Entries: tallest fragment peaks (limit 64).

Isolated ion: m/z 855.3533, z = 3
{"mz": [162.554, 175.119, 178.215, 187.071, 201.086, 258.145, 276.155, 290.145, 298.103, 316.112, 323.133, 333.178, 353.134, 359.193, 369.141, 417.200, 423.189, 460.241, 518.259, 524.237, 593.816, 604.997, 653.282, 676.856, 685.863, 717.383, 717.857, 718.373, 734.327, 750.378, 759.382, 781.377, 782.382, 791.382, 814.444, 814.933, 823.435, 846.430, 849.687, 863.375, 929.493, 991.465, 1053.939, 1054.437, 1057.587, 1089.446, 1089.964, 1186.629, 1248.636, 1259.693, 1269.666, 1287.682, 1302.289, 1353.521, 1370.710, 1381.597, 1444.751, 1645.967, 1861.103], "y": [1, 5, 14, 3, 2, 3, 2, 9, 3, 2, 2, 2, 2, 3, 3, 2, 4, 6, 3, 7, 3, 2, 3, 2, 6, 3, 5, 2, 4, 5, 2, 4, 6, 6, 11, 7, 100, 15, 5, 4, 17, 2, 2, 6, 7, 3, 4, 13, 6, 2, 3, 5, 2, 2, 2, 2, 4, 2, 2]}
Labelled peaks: y1 at 175.12 | b2 at 187.07 | y2 at 290.15 | b3-18 at 298.10 | b3 at 316.11 | b4-18 at 369.14 | y7-18^2 at 423.19 | y4 at 518.26 | y6 at 734.33 | p-17^3 at 849.69 | y7 at 863.38 | y8 at 991.47 | y19^2 at 1053.94 | y20^2 at 1089.45 | b14-18 at 1353.52 | y12 at 1381.60
Putative peptide: EGEAAGGDHETESTSDKETDIDDR (confidence 90%)
PTMs: none
Chemical formula: C99H154N30O50
Monoisotopic mass: 2563.0430 Da
Intensity explained: 16%
Protein: Phosphatidate cytidylyltransferase 1 (CDS1, Q92903)

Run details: Sample: Homo sapiens. Sample details: material: retinal pigment epithelium, organelle-enriched fraction; clinical group: early AMD (Minnesota Grading System stage 2). Proteins were digested with trypsin. The experiment used Orbitrap Fusion Lumos as its mass spectrometer.